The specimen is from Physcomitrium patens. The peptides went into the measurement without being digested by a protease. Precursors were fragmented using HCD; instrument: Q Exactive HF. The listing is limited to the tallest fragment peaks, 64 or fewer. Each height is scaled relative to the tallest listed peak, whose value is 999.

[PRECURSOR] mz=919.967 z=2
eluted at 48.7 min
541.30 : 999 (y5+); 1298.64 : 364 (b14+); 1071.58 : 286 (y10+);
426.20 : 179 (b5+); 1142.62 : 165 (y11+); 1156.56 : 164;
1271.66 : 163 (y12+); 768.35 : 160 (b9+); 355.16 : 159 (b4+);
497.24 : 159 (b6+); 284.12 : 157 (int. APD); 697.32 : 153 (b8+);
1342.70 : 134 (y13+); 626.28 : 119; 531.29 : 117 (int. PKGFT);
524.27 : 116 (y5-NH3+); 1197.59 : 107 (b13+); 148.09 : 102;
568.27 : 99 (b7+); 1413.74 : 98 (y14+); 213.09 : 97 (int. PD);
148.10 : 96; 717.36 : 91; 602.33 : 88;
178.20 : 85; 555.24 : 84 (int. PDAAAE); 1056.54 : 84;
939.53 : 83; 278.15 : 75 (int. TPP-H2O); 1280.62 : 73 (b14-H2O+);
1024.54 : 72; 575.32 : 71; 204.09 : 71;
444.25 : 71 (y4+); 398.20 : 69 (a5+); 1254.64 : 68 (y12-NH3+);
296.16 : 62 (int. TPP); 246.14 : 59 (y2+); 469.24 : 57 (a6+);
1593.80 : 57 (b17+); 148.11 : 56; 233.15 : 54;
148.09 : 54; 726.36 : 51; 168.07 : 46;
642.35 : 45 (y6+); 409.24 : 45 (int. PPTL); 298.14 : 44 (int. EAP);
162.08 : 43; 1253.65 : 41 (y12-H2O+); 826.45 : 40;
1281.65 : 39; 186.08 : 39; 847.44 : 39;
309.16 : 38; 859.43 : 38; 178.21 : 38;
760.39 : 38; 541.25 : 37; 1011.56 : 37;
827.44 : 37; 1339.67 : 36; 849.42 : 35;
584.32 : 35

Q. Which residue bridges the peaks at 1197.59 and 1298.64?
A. The separation is 101.05, consistent with threonine (T) at residue mass 101.05.

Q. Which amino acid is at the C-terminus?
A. Asparagine, written N.

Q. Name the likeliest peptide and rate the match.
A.
  AAPDAAAEAPKGFTPPTLN (99%)

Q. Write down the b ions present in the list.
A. b4, b5, b6, b7, b8, b9, b13, b14 and b17.

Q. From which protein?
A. Photosystem I reaction center subunit II, chloroplastic (LOC112284129, A0A2K1KE00), residues 57 to 75.

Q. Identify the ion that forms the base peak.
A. m/z 541.30 is labelled y5+, which refers to the last 5 residues (PPTLN), charge 1+.

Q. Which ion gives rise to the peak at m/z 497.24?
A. Identity of m/z 497.24: b6+ - the first 6 residues (AAPDAA), charge 1+.